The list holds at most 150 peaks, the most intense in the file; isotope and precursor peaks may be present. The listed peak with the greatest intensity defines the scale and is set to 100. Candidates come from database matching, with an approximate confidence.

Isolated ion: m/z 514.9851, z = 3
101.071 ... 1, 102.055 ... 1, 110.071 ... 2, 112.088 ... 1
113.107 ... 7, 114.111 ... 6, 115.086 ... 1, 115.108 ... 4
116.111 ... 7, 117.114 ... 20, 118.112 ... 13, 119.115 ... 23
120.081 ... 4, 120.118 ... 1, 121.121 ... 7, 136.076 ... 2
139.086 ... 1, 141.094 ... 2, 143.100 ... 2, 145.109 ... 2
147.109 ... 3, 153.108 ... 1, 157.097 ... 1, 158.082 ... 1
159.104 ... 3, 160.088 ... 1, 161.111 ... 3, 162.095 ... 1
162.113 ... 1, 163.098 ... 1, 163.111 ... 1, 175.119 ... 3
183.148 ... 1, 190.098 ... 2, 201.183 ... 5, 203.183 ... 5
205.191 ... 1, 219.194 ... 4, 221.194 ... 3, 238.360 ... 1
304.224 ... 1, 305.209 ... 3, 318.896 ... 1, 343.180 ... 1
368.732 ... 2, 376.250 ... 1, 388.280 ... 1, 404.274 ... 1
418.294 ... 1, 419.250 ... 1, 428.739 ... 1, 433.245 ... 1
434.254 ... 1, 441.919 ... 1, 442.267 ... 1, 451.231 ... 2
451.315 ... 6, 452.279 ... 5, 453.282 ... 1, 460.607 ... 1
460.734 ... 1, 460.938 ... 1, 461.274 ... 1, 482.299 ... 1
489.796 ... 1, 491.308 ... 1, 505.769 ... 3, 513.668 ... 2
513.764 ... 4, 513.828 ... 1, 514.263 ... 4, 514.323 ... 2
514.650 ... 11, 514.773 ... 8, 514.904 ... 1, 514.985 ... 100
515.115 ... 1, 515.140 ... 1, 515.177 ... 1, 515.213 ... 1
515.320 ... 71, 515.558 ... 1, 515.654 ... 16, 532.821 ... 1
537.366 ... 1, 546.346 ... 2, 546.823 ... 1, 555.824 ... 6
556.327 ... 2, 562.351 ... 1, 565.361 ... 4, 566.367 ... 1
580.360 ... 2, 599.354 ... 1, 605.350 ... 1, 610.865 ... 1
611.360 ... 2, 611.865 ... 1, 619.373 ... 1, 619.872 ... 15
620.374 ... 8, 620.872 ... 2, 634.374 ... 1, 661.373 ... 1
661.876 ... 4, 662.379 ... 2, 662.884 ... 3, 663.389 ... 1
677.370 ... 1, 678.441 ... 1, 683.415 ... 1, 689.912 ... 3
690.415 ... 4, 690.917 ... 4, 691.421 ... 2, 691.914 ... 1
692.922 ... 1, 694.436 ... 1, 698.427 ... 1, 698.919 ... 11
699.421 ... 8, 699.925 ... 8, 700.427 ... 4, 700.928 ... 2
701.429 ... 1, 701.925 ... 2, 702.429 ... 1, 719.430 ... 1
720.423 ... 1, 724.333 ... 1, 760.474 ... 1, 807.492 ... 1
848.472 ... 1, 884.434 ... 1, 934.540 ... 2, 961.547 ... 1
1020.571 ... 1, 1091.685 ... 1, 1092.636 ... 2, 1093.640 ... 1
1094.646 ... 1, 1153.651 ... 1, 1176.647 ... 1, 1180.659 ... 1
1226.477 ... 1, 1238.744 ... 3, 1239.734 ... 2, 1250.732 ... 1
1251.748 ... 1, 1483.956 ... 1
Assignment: [iTRAQ8plex]-FLLEREK[iTRAQ8plex] (0.99)
Mass error: -3.6 ppm | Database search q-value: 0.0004 | Neutral mass: 1541.933 Da
Interpreted peaks:
ion	m/z
precursor^3+	514.985
reporter ion	119.115
reporter ion	117.114
reporter ion	118.112
reporter ion	113.107
reporter ion	121.121
reporter ion	116.111
y1	451.315
reporter ion	114.111
b1	452.279
reporter ion	115.108
b2	565.361
y3^2+	368.732
b6	1092.636
y2	580.360
y6^2+	546.346
b6^2+	546.823
b6 iso2	1094.646
b5^2+	482.299
y5^2+	489.796
b6 iso1	1093.640
b3	678.441
y3-NH3	719.430
b4	807.492
y4-NH3	848.472
b1 iso1	453.282
y2-H2O	562.351
b2 iso1	566.367
Imm-R-NH3	112.088
y6	1091.685
reporter ion	120.118
Imm-E	102.055
y5-NH3	961.547
a2	537.366

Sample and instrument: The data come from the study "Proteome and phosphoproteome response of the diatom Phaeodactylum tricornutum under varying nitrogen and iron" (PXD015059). Source organism: Phaeodactylum tricornutum. Sample conditions: material: cells. The digestion used trypsin. The instrument was LTQ Orbitrap Velos.